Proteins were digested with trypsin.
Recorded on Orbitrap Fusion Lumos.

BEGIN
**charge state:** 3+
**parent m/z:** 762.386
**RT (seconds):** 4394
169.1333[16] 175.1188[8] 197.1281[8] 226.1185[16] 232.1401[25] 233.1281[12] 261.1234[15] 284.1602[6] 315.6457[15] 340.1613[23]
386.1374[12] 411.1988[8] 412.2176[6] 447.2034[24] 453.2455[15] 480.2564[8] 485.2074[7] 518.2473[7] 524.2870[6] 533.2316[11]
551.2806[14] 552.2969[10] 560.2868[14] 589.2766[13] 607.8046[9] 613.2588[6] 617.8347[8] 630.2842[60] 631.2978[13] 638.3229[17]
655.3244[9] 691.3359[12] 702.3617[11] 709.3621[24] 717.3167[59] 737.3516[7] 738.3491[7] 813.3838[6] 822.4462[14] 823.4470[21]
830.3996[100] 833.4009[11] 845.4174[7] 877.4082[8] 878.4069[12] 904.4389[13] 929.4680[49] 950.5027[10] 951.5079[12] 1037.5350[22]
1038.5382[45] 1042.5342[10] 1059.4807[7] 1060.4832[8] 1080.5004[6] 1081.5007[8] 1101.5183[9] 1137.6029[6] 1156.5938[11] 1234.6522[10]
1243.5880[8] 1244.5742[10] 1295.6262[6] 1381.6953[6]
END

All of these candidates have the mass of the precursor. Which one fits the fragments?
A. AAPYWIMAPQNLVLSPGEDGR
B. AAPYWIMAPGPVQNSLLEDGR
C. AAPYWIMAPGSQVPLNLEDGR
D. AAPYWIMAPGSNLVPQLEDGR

A fits best. Matched b and y ions per candidate: 15 for A, 7 for B, 7 for C and 7 for D.

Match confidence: 0.99
Fragment annotation:
175.1188 → y1
232.1401 → y2
533.2316 → y5
630.2842 → y6
315.6457 → y6^2
717.3167 → y7
830.3996 → y8
929.4680 → y9
1156.5938 → y11
1381.6953 → y13
589.2766 → b5
702.3617 → b6
833.4009 → b7
904.4389 → b8
1243.5880 → b11
613.2588 → y6-17
226.1185 → int(PQ)
233.1281 → int(PY-28)
261.1234 → int(PY)
340.1613 → int(PQN)
411.1988 → int(APQN)
447.2034 → int(PYW)
453.2455 → int(PQNL)
560.2868 → int(PYWI)